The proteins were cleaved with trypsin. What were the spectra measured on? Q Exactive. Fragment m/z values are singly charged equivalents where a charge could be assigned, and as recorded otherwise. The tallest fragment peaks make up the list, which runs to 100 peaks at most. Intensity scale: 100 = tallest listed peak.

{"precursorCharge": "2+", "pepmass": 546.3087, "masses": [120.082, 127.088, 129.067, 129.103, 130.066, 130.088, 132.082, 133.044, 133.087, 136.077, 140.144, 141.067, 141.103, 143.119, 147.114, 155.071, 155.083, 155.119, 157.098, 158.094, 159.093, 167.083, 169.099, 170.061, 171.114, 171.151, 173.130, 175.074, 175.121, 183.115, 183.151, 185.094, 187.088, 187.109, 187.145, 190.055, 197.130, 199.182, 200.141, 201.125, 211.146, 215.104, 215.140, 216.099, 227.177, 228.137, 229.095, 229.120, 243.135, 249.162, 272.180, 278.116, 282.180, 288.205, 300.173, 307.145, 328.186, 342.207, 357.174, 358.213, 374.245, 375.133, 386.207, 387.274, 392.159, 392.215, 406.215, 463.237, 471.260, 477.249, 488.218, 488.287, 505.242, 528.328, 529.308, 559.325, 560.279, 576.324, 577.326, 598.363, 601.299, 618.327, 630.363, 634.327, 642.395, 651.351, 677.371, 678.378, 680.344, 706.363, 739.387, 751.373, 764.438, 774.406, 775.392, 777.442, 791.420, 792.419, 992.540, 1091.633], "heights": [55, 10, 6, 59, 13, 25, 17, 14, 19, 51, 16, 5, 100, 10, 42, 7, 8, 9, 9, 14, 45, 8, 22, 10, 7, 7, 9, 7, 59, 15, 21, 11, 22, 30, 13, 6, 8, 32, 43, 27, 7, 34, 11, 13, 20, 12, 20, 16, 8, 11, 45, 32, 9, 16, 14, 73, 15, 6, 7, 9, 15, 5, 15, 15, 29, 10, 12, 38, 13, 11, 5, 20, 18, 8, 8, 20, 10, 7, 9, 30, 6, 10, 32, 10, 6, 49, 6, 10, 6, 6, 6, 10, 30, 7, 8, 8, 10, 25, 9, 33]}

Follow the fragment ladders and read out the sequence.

Precursor: m/z 546.3087; charge: 2+; neutral mass: 1090.603 Da.

Starting from water plus a proton (19.018), the y series reads from the C-terminus:
y1 147.114: +128.096 = K
y3 374.245: +227.131 = a mass that would fit A + R, or L/I + N, or Q + V
y4 488.287: +114.042 = N
y5 651.351: +163.064 = Y
y6 764.438: +113.087 = L/I
y8 992.540: +228.102 = a mass that would fit D + L/I, or E + V, or M + P, or N + N
Taking the last y ion from MH+ leaves 99.07 = V

b series, read from the N-terminus, starting from a proton (1.007):
b2 215.104: +214.097 = a mass that would fit D + V
b3 328.186: +113.082 = L/I

Given the precursor mass, the b ion at 215.104 and the y ion at 992.540 break bonds that are 115.03 apart: D

Sequence with mass gaps: VDLLYN{227.131}K. Read L as L or I.

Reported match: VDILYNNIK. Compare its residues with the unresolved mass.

NI weighs 227.127, for the gap of 227.131.
Total: 1090.602 Da calculated, 1090.603 Da from the precursor.

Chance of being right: 0.99
What each peak is:
* 129.103 = y1-H2O
* 130.088 = y1-NH3
* 136.077 = imm. Y
* 147.114 = y1
* 187.109 = a2
* 215.104 = b2
* 328.186 = b3
* 374.245 = y3
* 471.260 = y4-NH3
* 488.287 = y4
* 634.327 = y5-NH3
* 651.351 = y5
* 764.438 = y6
* 992.540 = y8